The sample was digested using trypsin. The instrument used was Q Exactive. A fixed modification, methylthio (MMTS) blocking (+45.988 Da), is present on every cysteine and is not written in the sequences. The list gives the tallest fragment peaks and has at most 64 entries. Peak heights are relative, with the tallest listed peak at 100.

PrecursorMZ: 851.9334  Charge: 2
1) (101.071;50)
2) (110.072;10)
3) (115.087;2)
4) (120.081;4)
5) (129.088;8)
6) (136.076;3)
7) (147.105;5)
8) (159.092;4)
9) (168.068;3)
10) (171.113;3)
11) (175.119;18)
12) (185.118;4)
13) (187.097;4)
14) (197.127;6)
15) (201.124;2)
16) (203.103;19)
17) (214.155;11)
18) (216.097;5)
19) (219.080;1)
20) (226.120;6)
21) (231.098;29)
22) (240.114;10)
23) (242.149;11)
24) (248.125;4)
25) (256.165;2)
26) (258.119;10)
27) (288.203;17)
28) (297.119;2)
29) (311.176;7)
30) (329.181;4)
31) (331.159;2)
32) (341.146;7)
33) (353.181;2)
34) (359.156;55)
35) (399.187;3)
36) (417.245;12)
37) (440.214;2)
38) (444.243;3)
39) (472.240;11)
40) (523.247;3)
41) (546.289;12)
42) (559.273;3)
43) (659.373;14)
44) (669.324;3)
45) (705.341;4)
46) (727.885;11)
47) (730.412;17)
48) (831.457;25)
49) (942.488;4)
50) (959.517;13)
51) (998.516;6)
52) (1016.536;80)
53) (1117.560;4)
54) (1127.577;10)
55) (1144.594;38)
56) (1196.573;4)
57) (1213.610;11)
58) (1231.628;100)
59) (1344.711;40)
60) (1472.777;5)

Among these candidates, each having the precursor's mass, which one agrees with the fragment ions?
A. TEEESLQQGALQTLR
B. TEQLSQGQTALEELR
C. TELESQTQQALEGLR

B

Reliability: 99%
Ion assignments: 101.071 is immonium Q, 175.119 is y1, 201.124 is internal LS, 203.103 is a2, 214.155 is internal QL-CO, 216.097 is internal SQ, 231.098 is b2, 242.149 is internal QL, 288.203 is y2, 329.181 is internal QLS, 331.159 is a3, 341.146 is b3-H2O, 359.156 is b3, 417.245 is y3, 444.243 is a4, 472.240 is b4, 546.289 is y4, 559.273 is b5, 659.373 is y5, 669.324 is b6-H2O, 727.885 is y13-H2O 2+, 730.412 is y6, 831.457 is y7, 942.488 is y8-NH3, 959.517 is y8, 1016.536 is y9, 1127.577 is y10-NH3, 1144.594 is y10, 1213.610 is y11-H2O, 1231.628 is y11, 1344.711 is y12, 1472.777 is y13